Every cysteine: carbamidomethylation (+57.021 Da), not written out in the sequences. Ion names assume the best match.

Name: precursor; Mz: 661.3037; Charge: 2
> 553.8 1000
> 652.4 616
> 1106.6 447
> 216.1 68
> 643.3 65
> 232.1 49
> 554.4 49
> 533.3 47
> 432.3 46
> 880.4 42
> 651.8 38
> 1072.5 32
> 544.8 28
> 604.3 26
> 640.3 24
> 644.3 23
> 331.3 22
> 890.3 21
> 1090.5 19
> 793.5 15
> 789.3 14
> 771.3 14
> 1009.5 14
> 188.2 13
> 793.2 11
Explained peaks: 232.1 y2 +GR | 331.3 y3 +V | 432.3 y4 +T | 533.3 y5 +T | 880.4 y8 +SEM | 1009.5 y9 +E | 1106.6 y10 +P | 553.8 y10^2+ | 604.3 y11^2+ +T | 216.1 b2 +NT | 789.3 b7 | 890.3 b8 +T | 1090.5 b10 +TV | 544.8 y10-18^2+ | 640.3 b6-18 | 771.3 b7-18 | 1072.5 b10-18 | 188.2 a2 | 652.4 prec-18^2+
Putative IDs:
1. NTPESEMTTVGR (prob. 99%)
Formula: C52H88N16O22S
Calculated monoisotopic mass: 1320.5980 Da
Precursor error: -3.9 ppm
Species: Prymnesium parvum
Observed mass: 1320.593 Da
Order not shown by the fragments: S5-M7, G11-R12

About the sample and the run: Sample origin: Prymnesium parvum. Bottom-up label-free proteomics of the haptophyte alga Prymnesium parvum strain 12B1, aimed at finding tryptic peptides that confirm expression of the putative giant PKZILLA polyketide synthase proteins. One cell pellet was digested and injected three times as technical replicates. Conditions of this sample: strain: 12B1; material: lyophilized cell pellet; extract: tryptic peptides (urea/SDS lysate). Proteins were digested with trypsin. Acquisition: CID on Orbitrap Fusion. Fragment tolerance: 0.5 m/z.